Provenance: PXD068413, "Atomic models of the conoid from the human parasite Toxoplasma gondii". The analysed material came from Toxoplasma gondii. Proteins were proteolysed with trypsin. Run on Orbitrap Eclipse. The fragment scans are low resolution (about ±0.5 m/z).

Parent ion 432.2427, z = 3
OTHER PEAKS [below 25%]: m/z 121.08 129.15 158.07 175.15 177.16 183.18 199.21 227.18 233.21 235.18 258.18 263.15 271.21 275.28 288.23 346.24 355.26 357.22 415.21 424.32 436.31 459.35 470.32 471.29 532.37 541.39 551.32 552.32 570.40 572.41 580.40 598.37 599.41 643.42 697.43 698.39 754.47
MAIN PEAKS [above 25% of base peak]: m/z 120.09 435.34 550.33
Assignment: KLLDAGFDFLR
Estimated confidence: 99%
Modifications: none
Error: -1.4 ppm
Intensity explained: 70%
Bond coverage: 8 of 10
From protein: Histone lysine methyltransferase, SET, putative (TGME49_292170, S8F0I2)
Position in protein: 969-979
Protein's organism: Toxoplasma gondii
Neutral mass: 1293.706 Da
Residues whose order the peaks leave open: K1-L3
Peaks accounted for: y1 at 175.15 | y2 at 288.23 | y3 at 435.34 | y4 at 550.33 | y5 at 697.43 | y6 at 754.47 | b3 at 355.26 | b4 at 470.32 | b5 at 541.39 | b6 at 598.37 | y4-H2O at 532.37 | b6-H2O at 580.40 | b5++ or y2-NH3 at 271.21 | imm(F) at 120.09 | y3 iso1 at 436.31 | b4 iso1 at 471.29 | y4 iso1 at 551.32